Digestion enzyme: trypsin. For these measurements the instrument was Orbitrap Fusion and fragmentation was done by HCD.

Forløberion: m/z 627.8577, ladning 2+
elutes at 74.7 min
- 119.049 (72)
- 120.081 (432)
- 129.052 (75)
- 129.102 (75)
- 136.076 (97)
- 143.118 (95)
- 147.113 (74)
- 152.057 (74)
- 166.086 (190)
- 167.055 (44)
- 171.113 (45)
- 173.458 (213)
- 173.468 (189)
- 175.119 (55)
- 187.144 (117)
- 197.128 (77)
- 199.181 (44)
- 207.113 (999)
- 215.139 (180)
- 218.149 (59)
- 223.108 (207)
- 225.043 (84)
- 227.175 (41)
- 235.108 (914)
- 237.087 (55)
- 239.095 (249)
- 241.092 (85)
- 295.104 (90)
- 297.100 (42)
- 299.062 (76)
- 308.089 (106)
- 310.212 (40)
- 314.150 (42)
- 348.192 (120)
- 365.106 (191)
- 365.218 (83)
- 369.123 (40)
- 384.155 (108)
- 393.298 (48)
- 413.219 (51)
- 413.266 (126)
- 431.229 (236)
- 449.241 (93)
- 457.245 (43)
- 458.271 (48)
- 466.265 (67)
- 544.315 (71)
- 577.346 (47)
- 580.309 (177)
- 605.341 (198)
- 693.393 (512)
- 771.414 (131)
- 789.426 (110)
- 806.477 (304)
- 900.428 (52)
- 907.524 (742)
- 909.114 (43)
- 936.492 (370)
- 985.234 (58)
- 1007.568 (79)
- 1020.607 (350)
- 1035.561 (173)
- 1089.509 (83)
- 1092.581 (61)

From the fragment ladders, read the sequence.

Precursor: m/z 627.8577; charge: 2+; neutral mass: 1253.701 Da.

y ions in order from the C-terminus, measured from water plus a proton (19.018):
y1 147.113: +128.095 = K
y2 218.149: +71.036 = A
y3 365.218: +147.069 = F
y4 466.265: +101.047 = T
y5 580.309: +114.044 = N
y6 693.393: +113.084 = L/I
y7 806.477: +113.084 = L/I
y8 907.524: +101.047 = T
y9 1020.607: +113.083 = L/I
Step from the last y ion to MH+: 234.10 = a mass that would fit A + Y, or F + S, or H + P

b series, read from the N-terminus, starting from a proton (1.007):
b2 235.108: +234.101 = a mass that would fit A + Y, or F + S, or H + P
b3 348.192: +113.084 = L/I
b4 449.241: +101.049 = T

The steps fix [234.101 Da]LTLLNTFAK, where a mass stands for residues that they leave open. I and L are not distinguished.

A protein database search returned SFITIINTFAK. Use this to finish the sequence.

SF accounts for the 234.101 gap (calc. 234.100).
Its calculated mass is 1253.702 Da, and the precursor gives 1253.701.

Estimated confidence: 99%
What each peak is: 120.081 [imm F], 129.102 [y1-H2O+], 147.113 [y1+], 187.144 [IT-CO internal], 197.128 [IT-H2O internal], 199.181 [II-CO internal], 207.113 [a2+], 215.139 [IT internal], 218.149 [y2+], 227.175 [II internal], 235.108 [b2+], 348.192 [b3+], 365.218 [y3+], 431.229 [b4-H2O+], 449.241 [b4+], 466.265 [y4+], 544.315 [b5-H2O+], 580.309 [y5+], 693.393 [y6+], 806.477 [y7+], 907.524 [y8+], 1020.607 [y9+]